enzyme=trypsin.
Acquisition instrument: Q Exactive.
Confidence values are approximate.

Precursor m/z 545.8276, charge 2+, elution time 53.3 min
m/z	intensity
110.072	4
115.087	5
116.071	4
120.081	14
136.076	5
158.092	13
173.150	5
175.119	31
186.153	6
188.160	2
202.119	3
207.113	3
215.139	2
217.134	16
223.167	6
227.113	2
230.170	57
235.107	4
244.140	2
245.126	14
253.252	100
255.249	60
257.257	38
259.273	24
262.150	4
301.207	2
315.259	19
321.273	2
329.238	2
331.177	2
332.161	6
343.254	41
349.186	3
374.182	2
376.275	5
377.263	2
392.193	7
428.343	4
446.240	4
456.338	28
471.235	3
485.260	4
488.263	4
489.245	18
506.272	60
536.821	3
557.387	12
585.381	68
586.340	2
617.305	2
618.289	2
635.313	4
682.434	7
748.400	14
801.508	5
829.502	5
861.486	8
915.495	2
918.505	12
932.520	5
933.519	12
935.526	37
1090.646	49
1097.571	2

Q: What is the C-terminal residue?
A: It is arginine (R).

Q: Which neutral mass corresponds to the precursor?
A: 1089.641 Da = 2 × (m/z − 1.00728).

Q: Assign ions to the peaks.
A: 175.119 y1, 262.150 y2, 506.272 y4, 635.313 y5, 748.400 y6, 343.254 b1, 456.338 b2, 585.381 b3, 682.434 b4, 829.502 b5, 158.092 y1-NH3, 244.140 y2-H2O, 245.126 y2-NH3, 392.193 y3-NH3, 488.263 y4-H2O, 489.245 y4-NH3, 617.305 y5-H2O, 618.289 y5-NH3, 315.259 a1, 428.343 a2, 557.387 a3, 801.508 a5, 536.821 parent-H2O^2+, 1090.646 parent, 207.113 internal FS-CO, 235.107 internal FS, 332.161 internal PFS, 120.081 imm. F, 230.170 cleaved tag

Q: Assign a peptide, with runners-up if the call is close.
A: [TMT6plex]-LIEPFSR
Match confidence: 99%

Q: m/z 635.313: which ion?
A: m/z 635.313 corresponds to y5, i.e. the last 5 residues (EPFSR), charge 1+.

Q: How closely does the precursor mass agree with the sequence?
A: The m/z calculates to 545.8265, so the error is +1.9 ppm.

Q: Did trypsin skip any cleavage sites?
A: There are none.